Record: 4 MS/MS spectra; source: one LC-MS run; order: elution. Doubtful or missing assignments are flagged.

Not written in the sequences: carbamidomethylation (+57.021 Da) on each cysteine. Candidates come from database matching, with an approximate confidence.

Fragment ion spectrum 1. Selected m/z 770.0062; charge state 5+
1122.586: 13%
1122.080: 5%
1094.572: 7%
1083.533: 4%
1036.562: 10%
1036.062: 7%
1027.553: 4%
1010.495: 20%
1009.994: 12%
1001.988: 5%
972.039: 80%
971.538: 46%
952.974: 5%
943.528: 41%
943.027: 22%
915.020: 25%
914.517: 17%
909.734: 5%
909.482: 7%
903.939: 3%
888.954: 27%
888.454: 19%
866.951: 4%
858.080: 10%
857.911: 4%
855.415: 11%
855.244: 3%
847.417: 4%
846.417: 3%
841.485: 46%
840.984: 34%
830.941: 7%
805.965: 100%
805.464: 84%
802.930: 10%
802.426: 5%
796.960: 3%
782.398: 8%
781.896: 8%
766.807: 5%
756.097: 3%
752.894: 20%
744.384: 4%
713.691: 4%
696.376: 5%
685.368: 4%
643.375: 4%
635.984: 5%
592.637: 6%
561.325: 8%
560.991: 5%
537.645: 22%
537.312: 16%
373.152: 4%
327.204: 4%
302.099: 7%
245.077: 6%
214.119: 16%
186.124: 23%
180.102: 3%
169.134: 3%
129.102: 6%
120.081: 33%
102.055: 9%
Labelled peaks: y11++ (643.375), y14++ +PNI (805.464), y14+++ (537.312), y15++ +A (840.984), y15+++ (560.991), y16++ +F (914.517), y17++ +G (943.027), y18++ +G (971.538), y19++ +E (1036.062), y21++ +GD (1122.080), b2+ +NV (214.119), b3+ +I (327.204), b13++ (752.894), b14++ +V (802.426), b15++ +G (830.941), b16++ +D (888.454), b16+++ (592.637), b17++ +E (952.974), b19++ +GG (1009.994), b20++ +F (1083.533), y1-H2O+ (129.102), y19-NH3++ (1027.553), b13-NH3++ (744.384), a2+ (186.124), int(DE) (245.077), int(GDE) (302.099), imm(E) (102.055), imm(F) (120.081), y14+++ isotope (537.645), y15+++ isotope (561.325), y14++ isotope (805.965), y15++ isotope (841.485), b16++ isotope (888.954), y16++ isotope (915.020), y17++ isotope (943.528), y18++ isotope (972.039), b19++ isotope (1010.495), y19++ isotope (1036.562), y21++ isotope (1122.586)
Best candidate: NVIK(carb)EKYGKDATNVGDEGGFAPNILENKEGLELLK - 0.35 / NVIKEKYGK(carb)DATNVGDEGGFAPNILENKEGLELLK - 0.25 / (carb)-NVIKEKYGKDATNVGDEGGFAPNILENKEGLELLK - 0.15 / NVIKEK(carb)YGKDATNVGDEGGFAPNILENKEGLELLK - 0.15
These differ only in where the modification sits.

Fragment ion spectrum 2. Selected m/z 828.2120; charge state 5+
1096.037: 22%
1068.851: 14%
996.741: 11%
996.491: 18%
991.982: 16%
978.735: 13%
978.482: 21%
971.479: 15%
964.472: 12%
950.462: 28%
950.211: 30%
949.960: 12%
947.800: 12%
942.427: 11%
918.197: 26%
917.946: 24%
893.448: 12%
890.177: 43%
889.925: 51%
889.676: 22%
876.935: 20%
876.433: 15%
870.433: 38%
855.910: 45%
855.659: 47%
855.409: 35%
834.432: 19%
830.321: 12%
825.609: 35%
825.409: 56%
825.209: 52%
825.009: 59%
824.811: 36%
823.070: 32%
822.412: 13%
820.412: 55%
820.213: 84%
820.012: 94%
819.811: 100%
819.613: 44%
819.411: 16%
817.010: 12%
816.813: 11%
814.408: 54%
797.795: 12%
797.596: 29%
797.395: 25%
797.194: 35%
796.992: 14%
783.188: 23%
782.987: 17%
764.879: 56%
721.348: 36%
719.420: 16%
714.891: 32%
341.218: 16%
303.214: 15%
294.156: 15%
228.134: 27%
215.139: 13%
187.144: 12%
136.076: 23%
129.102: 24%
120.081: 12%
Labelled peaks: y2+ +KR (303.214), y6+ (721.348), y7+ +L (834.432), y17++ (964.472), y23+++ (870.433), y35^5 (796.992), b2+ +(carb)-LA (228.134), b3+ +L (341.218), b6+ +QLH (719.420), b13++ (764.879), b25+++ (947.800), b26+++ +A (971.479), b28+++ +YE (1068.851), a1+ (129.102), precursor-NH3^5 (824.811), imm(F) (120.081), imm(Y) (136.076), y35^5 isotope (797.194), y35^5 2nd isotope (797.395), y35^5 3rd isotope (797.596), precursor-NH3^5 isotope (825.009), precursor-NH3^5 2nd isotope (825.209), precursor-NH3^5 3rd isotope (825.409)
Best candidate: (carb)-LALQLHPDRNPDDPQAQEKFQDLGAAYEVLSDSEKR - 0.90

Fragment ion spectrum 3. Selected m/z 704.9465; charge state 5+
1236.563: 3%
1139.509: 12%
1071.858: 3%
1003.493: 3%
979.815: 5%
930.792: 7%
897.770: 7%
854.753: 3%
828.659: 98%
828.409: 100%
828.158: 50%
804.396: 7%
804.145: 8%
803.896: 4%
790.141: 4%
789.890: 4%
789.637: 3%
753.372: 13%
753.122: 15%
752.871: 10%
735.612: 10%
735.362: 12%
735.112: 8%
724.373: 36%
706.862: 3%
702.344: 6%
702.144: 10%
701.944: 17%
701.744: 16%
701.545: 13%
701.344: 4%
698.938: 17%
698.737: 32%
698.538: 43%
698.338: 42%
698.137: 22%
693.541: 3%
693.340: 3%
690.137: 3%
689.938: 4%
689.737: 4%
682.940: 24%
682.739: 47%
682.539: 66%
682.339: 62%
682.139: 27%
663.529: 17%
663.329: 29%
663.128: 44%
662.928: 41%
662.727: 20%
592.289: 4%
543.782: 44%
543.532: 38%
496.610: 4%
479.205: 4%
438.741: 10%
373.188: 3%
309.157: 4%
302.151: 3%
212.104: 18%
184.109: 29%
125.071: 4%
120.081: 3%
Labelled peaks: y4+ (479.205), y5+ +I (592.289), y8++ +GKV (438.741), y14+++ (496.610), y20+++ (724.373), y23+++ +FED (854.753), y24+++ +E (897.770), y25+++ +V (930.792), y26+++ +F (979.815), y27+++ +A (1003.493), y30^5 +PGF (662.727), y31^5 +P (682.139), b2+ +NP (212.104), b3+ +P (309.157), y3-NH3+ (302.151), a2+ (184.109), precursor-H2O^5 (701.344), precursor-NH3^5 (701.545), imm(F) (120.081), y30^5 isotope (662.928), y30^5 2nd isotope (663.128), y30^5 3rd isotope (663.329), y31^5 isotope (682.339), y31^5 2nd isotope (682.539), y31^5 3rd isotope (682.739), precursor-NH3^5 isotope (701.744), precursor-NH3^5 2nd isotope (701.944), precursor-NH3^5 3rd isotope (702.144)
Best candidate: NPPGFAFVEFEDPRDAEDAVRGLDGKVICGSR - 0.90

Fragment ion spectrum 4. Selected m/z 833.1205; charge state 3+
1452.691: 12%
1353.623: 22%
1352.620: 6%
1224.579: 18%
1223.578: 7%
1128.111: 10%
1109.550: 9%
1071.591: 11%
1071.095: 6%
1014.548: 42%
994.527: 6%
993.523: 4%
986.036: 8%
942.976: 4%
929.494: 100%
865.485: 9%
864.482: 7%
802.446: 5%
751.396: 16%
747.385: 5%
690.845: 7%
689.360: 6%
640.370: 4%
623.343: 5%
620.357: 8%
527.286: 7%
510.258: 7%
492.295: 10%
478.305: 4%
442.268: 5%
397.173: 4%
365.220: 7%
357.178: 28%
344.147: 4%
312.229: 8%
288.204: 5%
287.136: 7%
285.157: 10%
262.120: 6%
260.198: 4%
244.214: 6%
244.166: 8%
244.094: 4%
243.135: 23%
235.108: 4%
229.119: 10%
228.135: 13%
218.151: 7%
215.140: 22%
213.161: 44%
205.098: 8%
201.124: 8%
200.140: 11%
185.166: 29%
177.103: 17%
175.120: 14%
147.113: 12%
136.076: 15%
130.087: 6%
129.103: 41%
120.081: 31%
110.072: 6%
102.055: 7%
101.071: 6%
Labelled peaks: y1+ +K (147.113), y2+ +A (218.151), y3+ +F (365.220), y4+ +L (478.305), y15++ (929.494), y16++ +I (986.036), y17++ +G (1014.548), y18++ +L (1071.095), y19++ +N (1128.111), b2+ +LE (243.135), b3+ +N (357.178), b5+ +LG (527.286), b6+ +I (640.370), y1-H2O+ (129.103), y1-NH3+ (130.087), y2-H2O+ (200.140), y2-NH3+ (201.124), b5-NH3+ (510.258), b6-NH3+ (623.343), a2+ (215.140), int(NL) (228.135), int(EN) (244.094), int(NLG) (285.157), imm(Q) (101.071), imm(E) (102.055), imm(F) (120.081), y18++ isotope (1071.591)
Best candidate: LENLGIPEEELLRQQQELFAK - 0.90

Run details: Sample source (organism): Homo sapiens. The sample: clinical group: histologically normal; time: fetal; material: ovary; extract: basic reversed-phase peptide fractionation; method: basic reversed-phase fractionation, LTQ Orbitrap Velos; fraction: 24. Digestion: trypsin. Fragmentation type: HCD.